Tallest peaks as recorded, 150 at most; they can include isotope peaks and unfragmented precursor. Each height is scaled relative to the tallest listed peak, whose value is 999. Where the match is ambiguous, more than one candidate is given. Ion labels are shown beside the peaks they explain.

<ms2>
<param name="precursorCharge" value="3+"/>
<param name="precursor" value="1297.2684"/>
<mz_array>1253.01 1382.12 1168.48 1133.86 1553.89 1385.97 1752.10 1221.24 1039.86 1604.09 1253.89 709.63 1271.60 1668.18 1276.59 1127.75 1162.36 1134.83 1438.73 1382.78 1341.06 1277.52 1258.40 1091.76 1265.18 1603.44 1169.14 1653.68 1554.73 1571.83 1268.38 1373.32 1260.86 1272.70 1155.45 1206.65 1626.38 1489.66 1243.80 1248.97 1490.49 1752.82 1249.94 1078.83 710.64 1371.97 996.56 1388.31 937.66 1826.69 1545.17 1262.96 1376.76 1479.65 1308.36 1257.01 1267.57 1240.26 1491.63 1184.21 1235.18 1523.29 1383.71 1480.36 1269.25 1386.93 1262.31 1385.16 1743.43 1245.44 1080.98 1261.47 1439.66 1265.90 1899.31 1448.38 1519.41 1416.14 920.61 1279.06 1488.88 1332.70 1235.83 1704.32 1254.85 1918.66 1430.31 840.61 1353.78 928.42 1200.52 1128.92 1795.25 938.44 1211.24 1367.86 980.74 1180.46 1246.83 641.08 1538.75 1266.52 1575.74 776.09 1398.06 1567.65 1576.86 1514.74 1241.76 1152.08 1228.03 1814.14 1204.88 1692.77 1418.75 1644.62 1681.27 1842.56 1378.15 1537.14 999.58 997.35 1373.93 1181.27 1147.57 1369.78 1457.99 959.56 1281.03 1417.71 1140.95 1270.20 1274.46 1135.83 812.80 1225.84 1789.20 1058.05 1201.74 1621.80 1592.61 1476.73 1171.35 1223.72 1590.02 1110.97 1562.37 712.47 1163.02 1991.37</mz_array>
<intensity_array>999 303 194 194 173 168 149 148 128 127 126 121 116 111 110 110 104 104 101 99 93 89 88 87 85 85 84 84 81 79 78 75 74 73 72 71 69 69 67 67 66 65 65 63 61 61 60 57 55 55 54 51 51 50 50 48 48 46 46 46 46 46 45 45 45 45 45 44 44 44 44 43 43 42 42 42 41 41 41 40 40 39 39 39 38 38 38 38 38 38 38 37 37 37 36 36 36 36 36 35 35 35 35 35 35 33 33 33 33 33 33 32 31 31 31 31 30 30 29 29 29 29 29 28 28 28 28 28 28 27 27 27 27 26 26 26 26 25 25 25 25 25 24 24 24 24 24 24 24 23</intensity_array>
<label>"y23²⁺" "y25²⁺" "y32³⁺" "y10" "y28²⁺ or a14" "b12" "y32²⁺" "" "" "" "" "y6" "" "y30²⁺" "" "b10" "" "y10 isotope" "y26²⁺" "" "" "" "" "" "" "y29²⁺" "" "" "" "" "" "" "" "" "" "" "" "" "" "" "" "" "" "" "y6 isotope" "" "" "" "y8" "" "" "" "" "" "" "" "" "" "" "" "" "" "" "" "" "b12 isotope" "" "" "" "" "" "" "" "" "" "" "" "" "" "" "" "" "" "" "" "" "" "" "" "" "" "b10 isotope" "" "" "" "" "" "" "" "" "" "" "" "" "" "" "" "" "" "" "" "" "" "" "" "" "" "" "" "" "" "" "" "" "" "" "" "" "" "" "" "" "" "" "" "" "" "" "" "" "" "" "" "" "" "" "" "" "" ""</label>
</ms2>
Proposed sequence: EEEPAEVETLEEPVETSPVDEQ[Deamidated]AAM[Oxidation]PVEVPEQHAK
Posterior probability: 65%
Also possible: EEEPAEVETLEEPVETSPVDEQAAM[Oxidation]PVEVPEQ[Deamidated]HAK (confidence 15%)
These differ only in where the modification sits.
Precursor neutral mass: 3888.783 Da

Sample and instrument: In terms of species, the sample is from Selaginella moellendorffii. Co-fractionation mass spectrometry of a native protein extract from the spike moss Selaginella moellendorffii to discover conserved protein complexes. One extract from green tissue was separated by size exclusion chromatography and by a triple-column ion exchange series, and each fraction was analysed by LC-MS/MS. Recorded for this sample: run type: fraction series; material: green tissue; extract: native protein extract, size exclusion chromatography; fraction: SEC fraction 06. Protease used: trypsin. Run on Orbitrap Fusion Lumos. Fragments were measured at unit resolution, so match them within 0.5 m/z.